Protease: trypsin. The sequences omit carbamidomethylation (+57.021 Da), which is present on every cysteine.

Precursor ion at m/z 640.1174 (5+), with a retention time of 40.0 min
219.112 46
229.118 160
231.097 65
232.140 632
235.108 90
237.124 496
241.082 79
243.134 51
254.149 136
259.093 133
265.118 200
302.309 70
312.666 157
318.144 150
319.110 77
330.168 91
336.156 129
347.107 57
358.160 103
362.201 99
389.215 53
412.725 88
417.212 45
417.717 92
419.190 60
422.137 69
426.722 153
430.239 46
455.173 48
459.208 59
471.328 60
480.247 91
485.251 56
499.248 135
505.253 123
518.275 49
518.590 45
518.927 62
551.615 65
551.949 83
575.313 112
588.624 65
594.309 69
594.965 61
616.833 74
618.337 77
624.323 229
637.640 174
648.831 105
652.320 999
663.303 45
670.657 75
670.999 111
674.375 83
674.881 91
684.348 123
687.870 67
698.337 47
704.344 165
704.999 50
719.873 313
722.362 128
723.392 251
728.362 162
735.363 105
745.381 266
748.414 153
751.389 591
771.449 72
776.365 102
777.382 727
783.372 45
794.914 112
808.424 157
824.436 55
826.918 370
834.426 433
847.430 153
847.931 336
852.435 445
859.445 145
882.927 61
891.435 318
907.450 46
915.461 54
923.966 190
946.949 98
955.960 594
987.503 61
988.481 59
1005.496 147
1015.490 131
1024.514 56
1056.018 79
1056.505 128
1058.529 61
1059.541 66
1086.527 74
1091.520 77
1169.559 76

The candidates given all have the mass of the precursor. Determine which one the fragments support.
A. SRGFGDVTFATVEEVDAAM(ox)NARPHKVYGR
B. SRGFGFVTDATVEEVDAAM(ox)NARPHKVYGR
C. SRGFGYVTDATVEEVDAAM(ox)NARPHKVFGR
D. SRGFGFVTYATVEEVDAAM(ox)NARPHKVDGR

Option D. Matching b and y ions: 4 for A, 8 for B, 3 for C and 25 for D.

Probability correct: 98%
Peak labels:
229.118: int(VE)
231.097: int(EE-CO)
232.140: y2
235.108: int(YA)
237.124: int(TY-CO)
241.082: int(EE-H2O)
259.093: int(EE)
265.118: int(TY)
318.144: b6-NH3++
330.168: int(TVE)
336.156: int(TYA)
358.160: int(VEE)
417.717: b8-H2O++
426.722: b8++
459.208: int(TVEE)
480.247: y13+++
499.248: b9-H2O++
505.253: b5
518.590: y14+++
518.927: y14+++ 13C
551.615: y15+++
551.949: y15+++ 13C
575.313: y10++
616.833: y11-CH4SO++
624.323: a6
637.640: y17+++
648.831: y11++
652.320: b6
670.657: y18+++
684.348: y12++
687.870: y13-CH4SO++
704.344: y19+++
719.873: y13++
723.392: a7
745.381: y14-CH4SO++
751.389: b7
777.382: y14++
794.914: y15-CH4SO++
824.436: a8
826.918: y15++
834.426: b8-H2O
852.435: b8
882.927: y16-NH3++
891.435: y16++
946.949: y17-H2O++
955.960: y17++
987.503: a9
1005.496: y18++
1015.490: b9
1056.018: y19++
1059.541: y20-CH4SO++
1086.527: b10
1091.520: y20++
1169.559: b11-H2O